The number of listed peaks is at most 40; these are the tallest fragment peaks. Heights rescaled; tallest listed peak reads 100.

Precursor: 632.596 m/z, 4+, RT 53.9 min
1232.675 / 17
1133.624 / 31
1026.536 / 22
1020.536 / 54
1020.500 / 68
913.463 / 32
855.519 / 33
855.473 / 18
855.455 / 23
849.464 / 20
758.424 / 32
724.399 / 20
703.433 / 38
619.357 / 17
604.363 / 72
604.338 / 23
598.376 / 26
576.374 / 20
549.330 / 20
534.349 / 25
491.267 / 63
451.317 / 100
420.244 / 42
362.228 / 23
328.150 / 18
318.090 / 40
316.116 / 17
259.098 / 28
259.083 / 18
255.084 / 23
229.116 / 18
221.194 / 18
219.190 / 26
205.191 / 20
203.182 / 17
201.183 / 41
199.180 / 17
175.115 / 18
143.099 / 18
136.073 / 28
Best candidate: [iTRAQ8plex]-GELVSDDLVVGIIDEAM[Oxidation]K[iTRAQ8plex] (0.99)
Calculated mass: 2526.3712 Da; Bonds covered: 9 of 17
Fragment ions:
318.090,internal SDD
362.228,b1
451.317,y1
491.267,b2
576.374,a3
604.363,b3
703.433,b4
849.464,y5-CH4SO
913.463,y5
1020.500,b7
1026.536,y6
1232.675,b9

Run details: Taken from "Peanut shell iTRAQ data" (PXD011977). Sample organism: Arachis hypogaea. The proteins had been digested by trypsin. Spectra from TripleTOF 5600.